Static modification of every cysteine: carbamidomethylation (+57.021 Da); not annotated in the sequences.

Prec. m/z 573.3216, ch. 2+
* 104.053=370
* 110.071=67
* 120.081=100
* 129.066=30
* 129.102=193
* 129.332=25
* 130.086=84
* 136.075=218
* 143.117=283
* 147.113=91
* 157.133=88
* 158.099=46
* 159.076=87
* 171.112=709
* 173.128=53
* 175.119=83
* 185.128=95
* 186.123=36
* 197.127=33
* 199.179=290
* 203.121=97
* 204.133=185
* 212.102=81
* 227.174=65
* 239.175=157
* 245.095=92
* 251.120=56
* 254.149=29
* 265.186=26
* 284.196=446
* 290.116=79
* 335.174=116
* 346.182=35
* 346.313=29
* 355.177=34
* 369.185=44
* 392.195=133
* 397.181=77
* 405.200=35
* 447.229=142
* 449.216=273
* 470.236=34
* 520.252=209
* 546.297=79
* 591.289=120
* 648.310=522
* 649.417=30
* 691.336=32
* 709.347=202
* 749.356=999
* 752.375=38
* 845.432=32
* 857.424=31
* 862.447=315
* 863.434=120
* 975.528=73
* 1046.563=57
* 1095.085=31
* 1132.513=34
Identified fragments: 147.113 y1 | 204.133 y2 | 335.174 y3 | 392.195 y4 | 449.216 y5 | 520.252 y6 | 591.289 y7 | 648.310 y8 | 749.356 y9 | 862.447 y10 | 975.528 y11 | 1046.563 y12 | 171.112 b2 | 284.196 b3 | 129.102 y1-H2O | 130.086 y1-NH3 | 186.123 y2-H2O | 143.117 a2 | 129.066 internal-GA | 157.133 internal-AI-CO | 159.076 internal-TG | 185.128 internal-AI | 199.179 internal-II-CO | 227.174 internal-II | 104.053 immonium M
Possible peptides:
1. VAIITGAAGGMGK: 99%
Calculated mass: 1144.6274 Da
Error: +1.1 ppm
Intensity explained: 72%
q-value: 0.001
Residues the ladder does not order: none

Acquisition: The digest was prepared with trypsin. MS/MS acquired on Q Exactive. Processing: isotope clusters collapsed and converted to charge 1; other peaks left as measured.